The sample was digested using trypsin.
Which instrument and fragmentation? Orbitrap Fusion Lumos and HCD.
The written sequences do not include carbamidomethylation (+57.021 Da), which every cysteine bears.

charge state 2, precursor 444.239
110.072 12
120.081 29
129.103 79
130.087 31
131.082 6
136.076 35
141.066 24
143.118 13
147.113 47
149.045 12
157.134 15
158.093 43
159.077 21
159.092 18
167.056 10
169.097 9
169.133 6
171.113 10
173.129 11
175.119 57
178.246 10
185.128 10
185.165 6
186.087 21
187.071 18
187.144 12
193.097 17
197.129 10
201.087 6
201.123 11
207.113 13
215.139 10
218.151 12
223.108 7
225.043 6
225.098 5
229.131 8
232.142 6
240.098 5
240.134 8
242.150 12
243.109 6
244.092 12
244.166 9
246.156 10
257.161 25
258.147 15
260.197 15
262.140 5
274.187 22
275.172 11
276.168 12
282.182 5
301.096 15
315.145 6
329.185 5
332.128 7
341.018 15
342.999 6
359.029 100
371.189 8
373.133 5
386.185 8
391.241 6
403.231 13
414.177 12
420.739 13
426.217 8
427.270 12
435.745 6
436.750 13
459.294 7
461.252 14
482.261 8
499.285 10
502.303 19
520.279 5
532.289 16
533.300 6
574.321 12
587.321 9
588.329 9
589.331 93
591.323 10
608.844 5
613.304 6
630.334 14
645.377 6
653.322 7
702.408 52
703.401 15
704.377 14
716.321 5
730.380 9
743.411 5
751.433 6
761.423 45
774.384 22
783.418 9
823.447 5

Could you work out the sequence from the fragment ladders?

The precursor, m/z 444.239 with charge state 2+, has neutral mass 886.463 Da.

y series, reading in from the C-terminus, initial value water plus a proton (19.018):
y1 147.113: +128.095 = K
y2 275.172: +128.059 = Q
y3 461.252: +186.080 = W
y4 532.289: +71.037 = A
y5 645.377: +113.088 = L/I
From the last y ion to the whole peptide (MH+): 242.09 = a gap, perhaps N + Q

In the b series, reading runs from the N-terminus and begins at a proton (1.007):
b2 186.087: +185.080 = a gap, perhaps A + N, or G + Q
b3 243.109: +57.022 = G
b? 613.304: +370.195 = an unresolved gap
From the final b ion to the whole peptide (MH+ minus water): 256.16 = a gap, perhaps K + Q

So far the sequence reads [gap 185.080]GLAWQK, with masses in place of the unread parts. Leu and Ile weigh the same, so both are written L.

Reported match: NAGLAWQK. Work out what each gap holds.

Gap 185.080 -> NA (185.080)
Calculated mass 886.466 Da; observed 886.463 Da.

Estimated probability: 90%
Identified fragments: y_1-H2O 129.103 | y_1-NH3 130.087 | y_1 147.113 | a_2 158.093 | imm(W) 159.092 | b_2 186.087 | b_3-H2O 225.098 | b_3 243.109 | y_2-H2O 257.161 | y_2-NH3 258.147 | y_2 275.172 | y_3 461.252 | y_4 532.289 | b_6 613.304 | y_5 645.377